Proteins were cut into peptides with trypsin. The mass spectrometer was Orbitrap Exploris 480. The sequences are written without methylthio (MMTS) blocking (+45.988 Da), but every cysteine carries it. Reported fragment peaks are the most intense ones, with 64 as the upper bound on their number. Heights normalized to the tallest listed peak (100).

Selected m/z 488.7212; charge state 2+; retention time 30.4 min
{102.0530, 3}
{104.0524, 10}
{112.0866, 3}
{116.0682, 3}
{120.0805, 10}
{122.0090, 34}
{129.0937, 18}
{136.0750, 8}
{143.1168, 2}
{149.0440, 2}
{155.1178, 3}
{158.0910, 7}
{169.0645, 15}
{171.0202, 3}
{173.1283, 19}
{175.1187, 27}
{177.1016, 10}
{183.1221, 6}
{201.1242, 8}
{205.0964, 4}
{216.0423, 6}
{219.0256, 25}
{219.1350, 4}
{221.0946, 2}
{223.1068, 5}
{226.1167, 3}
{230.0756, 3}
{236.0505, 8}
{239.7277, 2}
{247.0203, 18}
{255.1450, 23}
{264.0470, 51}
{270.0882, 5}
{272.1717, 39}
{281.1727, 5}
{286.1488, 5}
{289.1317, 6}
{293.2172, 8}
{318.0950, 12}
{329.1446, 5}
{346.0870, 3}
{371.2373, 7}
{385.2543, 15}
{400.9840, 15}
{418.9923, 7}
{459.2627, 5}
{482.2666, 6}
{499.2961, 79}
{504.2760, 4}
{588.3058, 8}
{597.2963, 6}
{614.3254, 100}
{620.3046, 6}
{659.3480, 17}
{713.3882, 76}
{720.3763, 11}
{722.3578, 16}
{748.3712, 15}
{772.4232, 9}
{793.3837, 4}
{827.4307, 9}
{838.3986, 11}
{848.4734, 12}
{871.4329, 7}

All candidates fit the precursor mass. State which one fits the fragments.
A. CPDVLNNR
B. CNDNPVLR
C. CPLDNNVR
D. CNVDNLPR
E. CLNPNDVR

The answer is CNVDNLPR, option D.

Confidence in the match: 99%
Fragment ions: 175.1187 (y1), 272.1717 (y2), 385.2543 (y3), 499.2961 (y4), 614.3254 (y5), 713.3882 (y6), 827.4307 (y7), 264.0470 (b2), 158.0910 (y1-NH3), 255.1450 (y2-NH3), 482.2666 (y4-NH3), 597.2963 (y5-NH3), 247.0203 (b2-NH3), 346.0870 (b3-NH3), 122.0090 (a1), 236.0505 (a2), 230.0756 (internal-DN), 329.1446 (internal-NVD), 112.0866 (imm(R-NH3))